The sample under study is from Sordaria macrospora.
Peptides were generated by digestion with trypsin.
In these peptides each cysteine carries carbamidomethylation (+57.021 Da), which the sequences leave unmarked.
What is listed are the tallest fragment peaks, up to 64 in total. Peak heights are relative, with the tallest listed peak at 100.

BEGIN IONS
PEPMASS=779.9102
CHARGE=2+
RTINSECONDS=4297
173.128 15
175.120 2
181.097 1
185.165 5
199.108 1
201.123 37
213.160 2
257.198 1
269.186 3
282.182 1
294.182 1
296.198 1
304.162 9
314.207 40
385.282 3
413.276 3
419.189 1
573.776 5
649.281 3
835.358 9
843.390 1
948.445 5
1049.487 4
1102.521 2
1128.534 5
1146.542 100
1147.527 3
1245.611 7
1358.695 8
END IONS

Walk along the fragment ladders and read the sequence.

Precursor (2+) at m/z 779.9102: neutral mass 1557.806 Da.

With water plus a proton (19.018) as the starting point, the y ladder from the C-terminus reads:
y1 175.120: +156.102 = R
y2 304.162: +129.042 = E
y3 419.189: +115.027 = D
y5 649.281: +230.092 = a gap, perhaps E + T, or M + V
y6 835.358: +186.077 = W
y7 948.445: +113.087 = L/I
y8 1049.487: +101.042 = T
y9 1146.542: +97.055 = P
y10 1245.611: +99.069 = V
y11 1358.695: +113.084 = L/I
How far from the last y ion to MH+? 200.12 = a gap, perhaps L/I + S, or T + V

b ladder (N-terminus first), start = proton (1.007):
b2 201.123: +200.116 = a gap, perhaps L/I + S, or T + V
b3 314.207: +113.084 = L/I
b4 413.276: +99.069 = V

What the steps support is <200.116>LVPTLW<230.092>DER; they leave the rest open. Read L as L or I.

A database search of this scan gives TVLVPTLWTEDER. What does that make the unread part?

200.116: TV, 200.116 by calculation
230.092: TE, 230.090 by calculation
The peptide's calculated mass is 1557.804 Da.

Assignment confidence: very high, 99%
Matched peaks: 1146.542 is y9 | 314.207 is b3 | 201.123 is b2 | 173.128 is a2 | 835.358 is y6 | 304.162 is y2 | 1358.695 is y11 | 1245.611 is y10 | 948.445 is y7 | 573.776 is y9++ | 185.165 is int VL-CO | 1128.534 is y9-H2O | 1049.487 is y8 | 413.276 is b4 | 385.282 is a4 | 649.281 is y5 | 175.120 is y1 | 213.160 is int VL | 181.097 is int PT-H2O | 296.198 is b3-H2O | 199.108 is int PT | 419.189 is y3